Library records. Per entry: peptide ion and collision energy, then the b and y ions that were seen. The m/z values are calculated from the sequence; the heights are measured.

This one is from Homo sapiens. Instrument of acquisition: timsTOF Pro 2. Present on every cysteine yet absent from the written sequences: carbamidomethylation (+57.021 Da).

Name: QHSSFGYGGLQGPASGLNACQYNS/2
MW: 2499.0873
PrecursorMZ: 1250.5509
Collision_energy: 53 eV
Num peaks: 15
511.215 33 y4
587.257 43 b5
644.279 100 b6
671.245 31 y5
742.282 65 y6
807.342 81 b7
856.325 52 y7
864.363 56 b8
921.385 77 b9
1026.431 24 y9
1034.469 46 b10
1162.528 35 b11
1219.549 17 b12
1281.553 22 y12
1338.574 24 y13

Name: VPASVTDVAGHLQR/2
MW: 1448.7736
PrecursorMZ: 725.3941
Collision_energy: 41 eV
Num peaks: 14
355.198 44 b4
454.266 60 b5
553.320 52 y4
610.342 100 y5
670.341 51 b7
681.379 33 y6
780.448 33 y7
895.474 28 y8
897.468 41 b10
996.522 64 y9
1034.526 31 b11
1095.591 43 y10
1182.623 47 y11
1253.660 38 y12

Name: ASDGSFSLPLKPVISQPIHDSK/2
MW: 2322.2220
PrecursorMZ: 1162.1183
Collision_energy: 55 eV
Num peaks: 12
349.172 56 y3
418.157 63 b5
486.231 66 y4
565.225 73 b6
652.257 46 b7
696.367 55 y6
765.341 67 b8
824.426 77 y7
911.458 77 y8
1024.542 59 y9
1220.663 96 y11
1412.778 100 b14

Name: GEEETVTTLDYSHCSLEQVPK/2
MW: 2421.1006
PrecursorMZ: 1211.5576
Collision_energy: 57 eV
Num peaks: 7
316.114 100 b3
546.204 77 b5
600.335 57 y5
645.273 82 b6
746.320 70 b7
960.452 31 b9
960.482 32 y8

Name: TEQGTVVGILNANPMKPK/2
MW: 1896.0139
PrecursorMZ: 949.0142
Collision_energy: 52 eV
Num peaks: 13
416.178 79 b4
517.225 32 b5
600.354 64 y5
616.294 91 b6
714.397 71 y6
885.468 95 b9
899.477 7 y8
1012.561 63 y9
1125.645 60 y10
1182.666 100 y11
1183.632 7 b12
1281.735 46 y12
1380.803 18 y13

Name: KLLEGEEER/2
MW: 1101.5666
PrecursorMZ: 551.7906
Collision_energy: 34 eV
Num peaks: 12
304.162 20 y2
355.270 13 b3
433.204 48 y3
484.313 21 b4
562.247 18 y4
619.268 57 y5
670.377 16 b6
748.311 92 y6
799.420 15 b7
861.395 100 y7
928.462 23 b8
974.479 59 y8

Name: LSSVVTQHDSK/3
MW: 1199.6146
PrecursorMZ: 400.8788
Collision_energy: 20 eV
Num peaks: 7
349.172 56 y3
358.172 71 y6++
527.762 30 b10++
544.273 100 y10++
715.337 47 y6
814.405 53 y7
913.474 24 y8

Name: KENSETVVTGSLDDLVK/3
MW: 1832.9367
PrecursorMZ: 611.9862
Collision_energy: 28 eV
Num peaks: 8
345.159 100 b6++
589.319 54 y5
689.310 34 b6
788.378 42 b7
846.457 39 y8
887.447 26 b8
947.504 25 y9
1132.548 30 b11

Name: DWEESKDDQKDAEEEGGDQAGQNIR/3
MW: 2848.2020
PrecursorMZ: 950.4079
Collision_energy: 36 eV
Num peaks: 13
560.199 41 b4
587.326 35 y5
658.363 59 y6
724.302 100 b12++
786.422 64 y7
853.345 87 b14++
917.866 72 b15++
958.470 46 y9
1015.492 21 y10
1144.534 40 y11
1145.513 65 y21++
1224.489 32 b22++
1261.533 57 b10

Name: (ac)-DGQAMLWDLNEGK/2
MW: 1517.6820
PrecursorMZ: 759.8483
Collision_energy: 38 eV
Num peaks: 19
204.134 15 y2
333.177 23 y3
414.162 5 b4
447.220 48 y4
545.202 25 b5
560.304 86 y5
658.286 10 b6
675.331 38 y6
844.366 16 b7
861.410 100 y7
959.393 8 b8
974.494 35 y8
1072.477 11 b9
1105.535 14 y9
1176.572 39 y10
1304.630 8 y11
1315.562 14 b11
1361.652 9 y12
1372.584 8 b12

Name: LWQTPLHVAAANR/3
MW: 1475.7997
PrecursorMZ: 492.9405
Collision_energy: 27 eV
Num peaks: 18
300.171 84 b2
426.246 61 y8++
428.229 65 b3
431.236 62 y4
474.772 47 y9++
502.273 52 y5
525.296 62 y10++
529.277 41 b4
559.311 29 b10++
601.342 100 y6
651.851 4 b12++
682.365 50 y12++
738.401 25 y7
739.414 32 b6
851.485 28 y8
948.537 12 y9
1049.585 50 y10
1177.644 31 y11

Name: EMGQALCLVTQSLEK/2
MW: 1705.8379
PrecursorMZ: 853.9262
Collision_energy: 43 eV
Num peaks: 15
389.239 58 y3
446.170 50 b4
476.271 65 y4
517.208 57 b5
604.330 67 y5
630.292 58 b6
705.378 100 y6
804.446 36 y7
903.406 32 b8
917.530 19 y8
1002.475 35 b9
1077.561 48 y9
1190.645 30 y10
1389.741 27 y12
1446.762 24 y13

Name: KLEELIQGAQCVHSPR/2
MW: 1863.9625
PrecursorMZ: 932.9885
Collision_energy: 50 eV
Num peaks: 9
272.172 73 y2
371.229 100 b3
613.356 66 b5
755.362 68 y6
954.457 65 y8
1011.479 65 y9
1139.537 40 y10
1252.621 29 y11
1369.714 26 b12